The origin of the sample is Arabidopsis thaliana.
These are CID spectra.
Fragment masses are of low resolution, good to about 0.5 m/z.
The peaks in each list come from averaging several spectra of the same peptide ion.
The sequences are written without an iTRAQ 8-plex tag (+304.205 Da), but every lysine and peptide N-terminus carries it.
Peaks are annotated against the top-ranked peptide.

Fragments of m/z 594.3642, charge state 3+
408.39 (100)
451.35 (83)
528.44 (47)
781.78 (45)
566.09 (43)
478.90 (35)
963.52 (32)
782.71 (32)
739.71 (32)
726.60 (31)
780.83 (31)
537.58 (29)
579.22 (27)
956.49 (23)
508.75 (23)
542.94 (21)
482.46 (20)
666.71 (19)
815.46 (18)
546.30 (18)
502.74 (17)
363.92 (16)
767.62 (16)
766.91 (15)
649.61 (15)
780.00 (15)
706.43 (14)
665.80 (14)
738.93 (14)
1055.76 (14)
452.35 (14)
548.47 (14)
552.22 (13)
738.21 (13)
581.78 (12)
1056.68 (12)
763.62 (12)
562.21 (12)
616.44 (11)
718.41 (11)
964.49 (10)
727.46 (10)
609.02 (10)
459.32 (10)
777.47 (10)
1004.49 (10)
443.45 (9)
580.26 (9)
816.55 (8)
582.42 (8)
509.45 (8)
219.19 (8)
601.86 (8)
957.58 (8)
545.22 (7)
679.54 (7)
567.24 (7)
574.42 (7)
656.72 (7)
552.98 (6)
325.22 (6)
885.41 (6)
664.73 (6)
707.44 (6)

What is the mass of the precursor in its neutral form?
By the relation M = (m/z − 1.00728) × 3, M is 1780.071 Da.

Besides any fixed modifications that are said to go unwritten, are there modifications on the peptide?
The answer is no.

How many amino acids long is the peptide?
It has 10 residues.

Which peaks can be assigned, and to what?
y1+ at 451.35; b7++ at 528.44; b6++ at 478.90; y3+ at 726.60; y2+ at 579.22; b6+ at 956.49; b2+ at 546.30; y3++ at 363.92; b9++ or y9-H2O++ at 665.80; b7+ at 1055.76; y1+ isotope at 452.35; y2-NH3+ at 562.21; y3+ isotope at 727.46; b5++ at 443.45; y2+ isotope at 580.26; b8++ at 601.86; b6+ isotope at 957.58; b5+ at 885.41

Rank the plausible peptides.
#1 QIPIEAVFQK | 99%